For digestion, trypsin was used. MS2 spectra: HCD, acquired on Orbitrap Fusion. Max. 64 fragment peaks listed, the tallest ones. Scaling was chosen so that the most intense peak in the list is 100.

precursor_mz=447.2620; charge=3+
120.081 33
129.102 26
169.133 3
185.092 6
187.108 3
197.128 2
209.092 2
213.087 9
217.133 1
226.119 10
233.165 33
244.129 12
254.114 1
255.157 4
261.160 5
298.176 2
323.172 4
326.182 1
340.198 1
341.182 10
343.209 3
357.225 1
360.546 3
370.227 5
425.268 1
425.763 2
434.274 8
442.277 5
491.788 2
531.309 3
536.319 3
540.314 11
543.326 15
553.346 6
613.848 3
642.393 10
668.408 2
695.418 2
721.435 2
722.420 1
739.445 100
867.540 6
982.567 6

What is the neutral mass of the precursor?
Mass (neutral) 1338.764 Da, computed as (m/z − 1.00728) × 3.

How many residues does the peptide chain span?
12 amino acid residues.

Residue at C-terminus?
Residue: alanine (A).

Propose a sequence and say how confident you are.
IFPDKPVTVRPA [high, 99%]

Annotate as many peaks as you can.
y2 +PA = 187.11 | y3 +R = 343.21 | y4 +V = 442.28 | y5 +T = 543.33 | y6 +V = 642.39 | y7 +P = 739.45 | y7^2 = 370.23 | y8 +K = 867.54 | y8^2 = 434.27 | y9 +D = 982.57 | y9^2 = 491.79 | y10^2 +P = 540.31 | y10^3 = 360.55 | y11^2 +F = 613.85 | b2 +IF = 261.16 | y3-NH3 = 326.18 | y7-H2O = 721.44 | y7-NH3 = 722.42 | y8-H2O^2 = 425.27 | y8-NH3^2 = 425.76 | y10-H2O^2 = 531.31 | b3-H2O = 340.20 | b6-NH3^2 = 341.18 | a2 = 233.17 | int PV-CO = 169.13 | int PD-CO = 185.09 | int PV = 197.13 | int PD = 213.09 | int DK = 244.13 | int PVT = 298.18 | int TVR = 357.23 | int PVTVR = 553.35 | F immonium = 120.08